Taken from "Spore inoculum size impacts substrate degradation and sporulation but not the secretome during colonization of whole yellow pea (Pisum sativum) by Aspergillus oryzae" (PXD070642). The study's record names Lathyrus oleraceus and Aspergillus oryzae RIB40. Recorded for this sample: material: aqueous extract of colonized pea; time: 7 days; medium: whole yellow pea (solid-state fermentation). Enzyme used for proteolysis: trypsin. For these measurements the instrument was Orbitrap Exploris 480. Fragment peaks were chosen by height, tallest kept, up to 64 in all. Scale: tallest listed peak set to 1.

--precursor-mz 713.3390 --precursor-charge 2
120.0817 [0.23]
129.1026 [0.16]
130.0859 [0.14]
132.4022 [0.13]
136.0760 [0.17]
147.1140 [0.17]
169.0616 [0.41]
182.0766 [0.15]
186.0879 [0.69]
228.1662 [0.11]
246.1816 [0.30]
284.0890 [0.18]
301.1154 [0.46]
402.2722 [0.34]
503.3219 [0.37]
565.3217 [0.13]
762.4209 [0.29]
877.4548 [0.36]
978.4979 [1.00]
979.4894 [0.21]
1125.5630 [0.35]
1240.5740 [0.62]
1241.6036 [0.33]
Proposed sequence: GQDFTDC[Carbamidomethyl]VTGVVK
Confidence: high
Monoisotopic mass: 1424.6606 Da; Mass error: +2.0 ppm; Matched intensity: 75%; Cleavages seen: 9 of 12; Residues whose order the peaks leave open: G1-Q2, C7-V8, G10-V11
Peaks accounted for: 147.1140 y1, 246.1816 y2, 402.2722 y4, 503.3219 y5, 762.4209 y7, 877.4548 y8, 978.4979 y9, 1125.5630 y10, 186.0879 b2, 301.1154 b3, 129.1026 y1-H2O, 130.0859 y1-NH3, 169.0616 b2-NH3, 284.0890 b3-NH3, 120.0817 immonium F